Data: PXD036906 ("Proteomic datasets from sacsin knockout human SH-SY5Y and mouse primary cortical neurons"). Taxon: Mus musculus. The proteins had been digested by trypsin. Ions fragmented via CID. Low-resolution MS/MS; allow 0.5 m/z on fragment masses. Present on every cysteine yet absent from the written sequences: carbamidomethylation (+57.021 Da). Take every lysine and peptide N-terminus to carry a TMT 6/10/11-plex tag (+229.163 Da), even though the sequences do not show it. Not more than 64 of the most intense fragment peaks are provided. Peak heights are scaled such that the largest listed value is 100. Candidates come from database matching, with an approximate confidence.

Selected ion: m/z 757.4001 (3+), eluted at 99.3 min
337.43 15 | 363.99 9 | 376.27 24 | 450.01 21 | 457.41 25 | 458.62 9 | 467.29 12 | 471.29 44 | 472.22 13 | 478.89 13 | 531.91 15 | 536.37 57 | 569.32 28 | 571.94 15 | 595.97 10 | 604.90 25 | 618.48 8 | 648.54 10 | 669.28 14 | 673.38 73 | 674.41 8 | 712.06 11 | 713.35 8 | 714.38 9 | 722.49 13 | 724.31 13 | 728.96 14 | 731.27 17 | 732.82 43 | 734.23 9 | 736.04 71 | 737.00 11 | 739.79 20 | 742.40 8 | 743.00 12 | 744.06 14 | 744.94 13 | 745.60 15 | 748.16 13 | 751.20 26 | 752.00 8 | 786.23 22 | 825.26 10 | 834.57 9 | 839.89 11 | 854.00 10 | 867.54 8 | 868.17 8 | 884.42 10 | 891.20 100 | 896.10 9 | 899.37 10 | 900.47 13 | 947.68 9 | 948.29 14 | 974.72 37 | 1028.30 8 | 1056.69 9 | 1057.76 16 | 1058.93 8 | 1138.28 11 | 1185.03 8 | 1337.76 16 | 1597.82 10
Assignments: 376.27 [y(1)], 536.37 [y(2)], 673.38 [y(3)], 337.43 [y(3) 2+], 786.23 [y(4)], 467.29 [y(5) 2+], 531.91 [y(6) 2+], 713.35 [y(9) 2+], 974.72 [b(7)], 569.32 [b(8) 2+], 604.90 [b(9) 2+], 1337.76 [b(10)], 669.28 [b(10) 2+], 743.00 [b(11) 2+], 1597.82 [b(12)], 868.17 [b(13) 2+], 948.29 [b(14) 2+], 478.89 [b(7)-H2O 2+], 595.97 [b(9)-H2O 2+], 674.41 [y(3) isotope]
Putative peptide: LVNSTTEYAEFLHCK (99%)
Mods: only the fixed ones
Elemental formula: C96[13C]8H162N22[15N]2O30S
Monoisotopic mass: 2269.1818 Da
Precursor mass error: -1.5 ppm
Matched intensity: 36%
Backbone bonds with an ion: 9 of 14
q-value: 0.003
Precursor neutral mass: 2269.178 Da
Specificity: one end was not made by the enzyme